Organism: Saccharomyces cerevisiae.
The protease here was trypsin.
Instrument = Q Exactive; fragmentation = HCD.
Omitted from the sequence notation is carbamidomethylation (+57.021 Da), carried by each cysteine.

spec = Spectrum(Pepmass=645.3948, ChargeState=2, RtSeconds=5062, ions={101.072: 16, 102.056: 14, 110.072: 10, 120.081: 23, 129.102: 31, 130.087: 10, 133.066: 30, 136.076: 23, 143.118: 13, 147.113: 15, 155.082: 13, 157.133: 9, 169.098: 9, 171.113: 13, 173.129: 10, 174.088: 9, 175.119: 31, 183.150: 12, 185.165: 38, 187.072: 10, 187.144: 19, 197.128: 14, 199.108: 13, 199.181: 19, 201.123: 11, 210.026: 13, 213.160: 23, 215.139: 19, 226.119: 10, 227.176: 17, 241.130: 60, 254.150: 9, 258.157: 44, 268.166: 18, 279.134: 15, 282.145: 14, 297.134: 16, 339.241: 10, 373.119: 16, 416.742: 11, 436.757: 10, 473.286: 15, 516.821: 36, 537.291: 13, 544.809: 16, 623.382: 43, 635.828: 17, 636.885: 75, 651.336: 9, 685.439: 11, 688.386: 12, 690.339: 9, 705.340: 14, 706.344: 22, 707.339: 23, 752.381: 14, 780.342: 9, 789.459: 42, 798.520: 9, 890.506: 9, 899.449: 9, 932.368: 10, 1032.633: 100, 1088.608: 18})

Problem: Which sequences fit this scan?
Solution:
- TRPHILNLLGR (prob. 0.99)

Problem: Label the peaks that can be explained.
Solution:
175.119	y1
685.439	y6
798.520	y7
1032.633	y9
516.821	y9^2+
258.157	b2
416.742	b7^2+
473.286	b8^2+
241.130	b2-17
636.885	p-17^2+
110.072	H immonium

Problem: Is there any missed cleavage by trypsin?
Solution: Count: 0.